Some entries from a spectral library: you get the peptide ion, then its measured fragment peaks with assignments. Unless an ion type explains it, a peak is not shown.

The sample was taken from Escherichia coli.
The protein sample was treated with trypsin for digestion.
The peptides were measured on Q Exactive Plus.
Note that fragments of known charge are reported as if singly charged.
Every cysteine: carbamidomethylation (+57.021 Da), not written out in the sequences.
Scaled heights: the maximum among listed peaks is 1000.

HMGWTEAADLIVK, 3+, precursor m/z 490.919
	102.0555,1000 <imm E>
	110.0716,241 <imm H>
	147.1132,224 <y1>
	227.1750,134 <int. LI>
	246.1812,253 <y2>
	269.1066,307 <b2>
	371.1899,160 <int. AADL>
	587.3739,309 <y5>
	595.2457,323 <b5-H2O>
	613.2574,263 <b5>
	658.4139,647 <y6>
	729.4515,924 <y7>
	742.3025,279 <b6>
Certainty: 99%